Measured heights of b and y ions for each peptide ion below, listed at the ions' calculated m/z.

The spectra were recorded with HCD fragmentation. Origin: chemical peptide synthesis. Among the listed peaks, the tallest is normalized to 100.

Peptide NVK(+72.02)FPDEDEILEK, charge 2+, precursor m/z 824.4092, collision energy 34
147.113 5 y1
214.119 13 b2
276.155 5 y2
389.239 11 y3
414.235 80 b3
502.324 6 y4
544.261 7 y9 2+
561.303 3 b4
617.796 1 y10 2+
631.366 9 y5
717.854 1 y11 2+
746.393 9 y6
875.436 10 y7
990.463 15 y8
1087.515 100 y9
1234.584 41 y10
1434.700 18 y11

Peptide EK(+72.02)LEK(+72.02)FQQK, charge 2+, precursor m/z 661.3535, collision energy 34
147.113 25 y1
275.171 19 y2
330.166 55 b2
403.230 17 y3
443.250 34 b3
496.774 4 y7 2+
550.298 52 y4
572.293 2 b4
750.414 54 y5
879.457 69 y6
992.541 100 y7

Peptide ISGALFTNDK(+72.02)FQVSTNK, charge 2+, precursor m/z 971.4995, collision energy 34
147.113 24 y1
201.123 22 b2
258.145 45 b3
261.156 32 y2
329.182 100 b4
362.203 23 y3
442.266 14 b5
449.235 86 y4
548.304 35 y5
589.334 5 b6
676.362 32 y6
823.431 31 y7
1023.547 22 y8
1138.574 19 y9
1252.617 31 y10
1353.664 52 y11
1500.733 36 y12
1613.817 8 y13